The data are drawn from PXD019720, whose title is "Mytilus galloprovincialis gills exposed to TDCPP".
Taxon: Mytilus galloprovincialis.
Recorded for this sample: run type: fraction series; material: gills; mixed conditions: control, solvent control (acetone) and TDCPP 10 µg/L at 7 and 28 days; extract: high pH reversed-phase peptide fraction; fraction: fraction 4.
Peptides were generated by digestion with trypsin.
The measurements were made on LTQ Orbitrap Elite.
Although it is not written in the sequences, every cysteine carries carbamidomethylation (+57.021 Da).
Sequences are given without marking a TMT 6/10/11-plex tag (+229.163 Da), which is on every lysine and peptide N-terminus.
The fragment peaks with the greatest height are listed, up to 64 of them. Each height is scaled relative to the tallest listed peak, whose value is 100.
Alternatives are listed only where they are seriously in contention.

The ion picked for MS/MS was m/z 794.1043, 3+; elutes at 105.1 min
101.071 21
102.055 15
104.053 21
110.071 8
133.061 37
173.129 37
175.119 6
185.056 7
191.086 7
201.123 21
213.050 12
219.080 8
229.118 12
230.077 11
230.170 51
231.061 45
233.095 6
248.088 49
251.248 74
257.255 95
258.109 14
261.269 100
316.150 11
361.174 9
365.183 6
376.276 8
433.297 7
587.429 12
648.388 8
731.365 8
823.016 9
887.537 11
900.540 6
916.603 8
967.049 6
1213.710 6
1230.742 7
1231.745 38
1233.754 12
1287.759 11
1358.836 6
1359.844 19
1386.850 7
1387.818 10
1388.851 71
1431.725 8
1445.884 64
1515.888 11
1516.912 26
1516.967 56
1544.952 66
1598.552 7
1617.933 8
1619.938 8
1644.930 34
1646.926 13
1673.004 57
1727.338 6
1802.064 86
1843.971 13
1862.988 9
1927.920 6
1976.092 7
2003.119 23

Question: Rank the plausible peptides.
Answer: KKEVTDGVQEMSLDN (0.99)

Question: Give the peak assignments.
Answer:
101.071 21 Q immonium
102.055 15 E immonium
104.053 21 M immonium
110.071 8 ?
133.061 37 y1
173.129 37 ?
175.119 6 ?
185.056 7 ?
191.086 7 ?
201.123 21 ?
213.050 12 ?
219.080 8 ?
229.118 12 ?
230.077 11 y2-H2O
230.170 51 tag ion
231.061 45 y2-NH3
233.095 6 ?
248.088 49 y2
251.248 74 ?
257.255 95 ?
258.109 14 ?
261.269 100 ?
316.150 11 internal VTD
361.174 9 y3
365.183 6 ?
376.276 8 ?
433.297 7 ?
587.429 12 b1
648.388 8 ?
731.365 8 ?
823.016 9 ?
887.537 11 ?
900.540 6 ?
916.603 8 ?
967.049 6 b11(2+)
1213.710 6 ?
1230.742 7 ?
1231.745 38 ?
1233.754 12 ?
1287.759 11 ?
1358.836 6 ?
1359.844 19 ?
1386.850 7 ?
1387.818 10 ?
1388.851 71 b6
1431.725 8 ?
1445.884 64 b7
1515.888 11 ?
1516.912 26 ?
1516.967 56 a8
1544.952 66 b8
1598.552 7 ?
1617.933 8 ?
1619.938 8 ?
1644.930 34 ?
1646.926 13 ?
1673.004 57 b9
1727.338 6 ?
1802.064 86 b10
1843.971 13 ?
1862.988 9 ?
1927.920 6 ?
1976.092 7 ?
2003.119 23 b12-NH3

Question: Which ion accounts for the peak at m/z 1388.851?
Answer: Identity of m/z 1388.851: b6 - the first 6 residues (KKEVTD), charge 1+.

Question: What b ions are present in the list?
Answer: b1, b6, b7, b8, b9, b10 and b11.

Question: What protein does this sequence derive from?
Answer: serine--tRNA ligase (MGAL_10B017460, A0A8B6DXE5), residues 497 to 511.